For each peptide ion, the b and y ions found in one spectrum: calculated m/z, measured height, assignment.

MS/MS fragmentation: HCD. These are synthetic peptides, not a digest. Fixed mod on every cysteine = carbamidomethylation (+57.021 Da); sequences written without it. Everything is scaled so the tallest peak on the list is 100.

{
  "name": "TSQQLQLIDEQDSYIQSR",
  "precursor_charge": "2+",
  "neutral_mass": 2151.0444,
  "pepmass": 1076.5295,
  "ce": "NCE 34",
  "x": [1240.544,175.119,1353.628,753.389,1466.712,1125.517,445.204,558.288,390.210,1594.771,799.431,868.416,666.357,262.151,1707.855],
  "rel_int": [100,89,70,64,54,47,37,25,22,22,20,20,16,16,15],
  "ion": ["y10","y1","y11","y6","y12","y9","b4","b5","y3","y13","b7","y7","y5","y2","y14"]
}

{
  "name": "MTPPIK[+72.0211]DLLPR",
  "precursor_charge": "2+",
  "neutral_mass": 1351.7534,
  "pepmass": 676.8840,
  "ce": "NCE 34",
  "x": [560.840,1023.620,512.313,1120.672,813.483,498.340,926.567,272.172,613.367,175.119,233.095,385.256,463.787,1221.720,968.512,611.364,407.245,740.401],
  "rel_int": [100,31,27,23,13,10,8,6,6,6,4,2,1,1,1,1,1,1],
  "ion": ["y9^2","y8","y8^2","y9","y6","y4","y7","y2","y5","y1","b2","y3","y7^2","y10","b8","y10^2","y6^2","b6"]
}

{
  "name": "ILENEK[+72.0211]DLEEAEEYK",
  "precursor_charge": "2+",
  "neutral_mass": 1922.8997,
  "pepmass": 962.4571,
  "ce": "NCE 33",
  "x": [1125.495,227.175,310.176,1325.611,1010.468,639.298,897.384,768.341,568.261,147.113,1568.696,439.219,1454.653,356.218,1697.739,599.304,914.447,470.261],
  "rel_int": [100,76,66,61,52,50,50,49,37,30,30,28,26,21,20,19,10,6],
  "ion": ["y9","b2","y2","y10","y8","y5","y7","y6","y4","y1","y12","y3","y11","b3","y13","b5","b7","b4"]
}

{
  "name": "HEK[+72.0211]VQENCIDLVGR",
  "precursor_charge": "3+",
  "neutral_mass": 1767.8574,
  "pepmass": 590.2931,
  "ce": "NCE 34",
  "x": [175.119,559.320,566.293,694.352,444.293,232.140,672.404,823.394,267.109,797.880,331.209],
  "rel_int": [100,48,31,23,22,17,17,12,10,10,10],
  "ion": ["y1","y5","b4","b5","y4","y2","y6","b6","b2","b13^2","y3"]
}